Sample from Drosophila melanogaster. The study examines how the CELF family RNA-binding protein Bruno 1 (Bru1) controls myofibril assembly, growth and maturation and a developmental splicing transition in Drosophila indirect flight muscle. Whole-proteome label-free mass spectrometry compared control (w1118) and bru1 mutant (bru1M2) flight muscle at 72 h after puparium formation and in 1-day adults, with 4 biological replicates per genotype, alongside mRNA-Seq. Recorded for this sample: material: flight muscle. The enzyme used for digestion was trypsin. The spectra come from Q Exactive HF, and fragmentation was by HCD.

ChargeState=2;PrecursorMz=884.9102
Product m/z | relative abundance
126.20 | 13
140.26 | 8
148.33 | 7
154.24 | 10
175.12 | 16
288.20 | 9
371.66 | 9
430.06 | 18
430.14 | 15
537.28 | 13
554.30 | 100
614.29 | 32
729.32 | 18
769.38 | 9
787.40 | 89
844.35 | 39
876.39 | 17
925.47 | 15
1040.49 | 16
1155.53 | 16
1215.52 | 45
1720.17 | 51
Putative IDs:
* VRNEDDDELEPGPQR 90%
Modified residues: none
Calculated mass: 1767.8024 Da
Precursor error: +2.0 ppm
Cleavages seen: 5 of 14
Neutral mass: 1767.806 Da
Residues the ladder does not order: V1-D5, E8-E10, P11-Q14
Peak assignments: 175.12: y(1), 537.28: y(5)-NH3, 554.30: y(5), 614.29: b(5), 729.32: b(6), 844.35: b(7), 876.39: precursor-NH3 2+, 925.47: y(8), 1040.49: y(9), 1155.53: y(10), 1215.52: b(10)